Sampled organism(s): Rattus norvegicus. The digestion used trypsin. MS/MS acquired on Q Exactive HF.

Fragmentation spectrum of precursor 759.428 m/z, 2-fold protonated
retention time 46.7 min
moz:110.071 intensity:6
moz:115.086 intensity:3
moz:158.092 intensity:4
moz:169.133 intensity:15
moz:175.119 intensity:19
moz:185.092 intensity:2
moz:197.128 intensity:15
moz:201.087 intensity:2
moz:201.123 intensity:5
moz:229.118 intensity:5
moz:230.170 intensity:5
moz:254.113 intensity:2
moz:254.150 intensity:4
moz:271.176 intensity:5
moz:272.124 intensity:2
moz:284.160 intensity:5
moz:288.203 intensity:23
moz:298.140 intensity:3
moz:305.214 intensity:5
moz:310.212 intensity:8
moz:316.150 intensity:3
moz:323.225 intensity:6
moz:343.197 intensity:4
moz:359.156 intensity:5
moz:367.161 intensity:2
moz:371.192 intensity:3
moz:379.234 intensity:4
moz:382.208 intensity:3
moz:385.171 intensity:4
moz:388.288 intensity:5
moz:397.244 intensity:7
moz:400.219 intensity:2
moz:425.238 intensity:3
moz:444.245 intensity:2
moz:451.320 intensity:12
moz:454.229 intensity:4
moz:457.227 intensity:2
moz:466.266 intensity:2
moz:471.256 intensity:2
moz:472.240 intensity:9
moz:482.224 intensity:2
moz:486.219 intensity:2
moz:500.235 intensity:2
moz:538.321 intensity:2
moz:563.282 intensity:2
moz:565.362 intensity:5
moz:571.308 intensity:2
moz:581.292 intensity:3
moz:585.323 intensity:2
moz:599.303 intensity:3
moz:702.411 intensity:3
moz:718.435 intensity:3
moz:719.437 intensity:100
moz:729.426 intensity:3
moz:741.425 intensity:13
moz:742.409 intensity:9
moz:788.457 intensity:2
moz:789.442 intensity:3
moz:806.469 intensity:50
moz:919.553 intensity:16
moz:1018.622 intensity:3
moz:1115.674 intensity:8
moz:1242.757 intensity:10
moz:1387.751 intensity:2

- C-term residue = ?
  Lysine (K)

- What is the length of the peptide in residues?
  12 amino acid residues.

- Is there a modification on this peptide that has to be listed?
  Yep: a TMTpro tag on K12.

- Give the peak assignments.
  y1 at 451.320; y2 at 565.362; y4 at 719.437; y5 at 806.469; y6 at 919.553; y7 at 1018.622; y8 at 1115.674; b2 at 229.118; b3 at 316.150; b5 at 500.235; b6 at 599.303; y4-NH3 at 702.411; y5-H2O at 788.457; y5-NH3 at 789.442; b3-H2O at 298.140; b4-H2O at 385.171; b5-H2O at 482.224; b6-H2O at 581.292; a2 at 201.123; a5 at 472.240; a6 at 571.308; PV-CO internal at 169.133; SP internal at 185.092; PV internal at 197.128; SSP-H2O internal at 254.113; SSP internal at 272.124; SPV internal at 284.160; PVL internal at 310.212; SSPV internal at 371.192; SPVL internal at 397.244; whole tag at 305.214

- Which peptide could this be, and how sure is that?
  LDSSPVLSPGNK(tmtpro) - 0.99

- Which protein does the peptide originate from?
  Misshapen-like kinase 1 (Mink1, F1LP90), residues 779 to 790.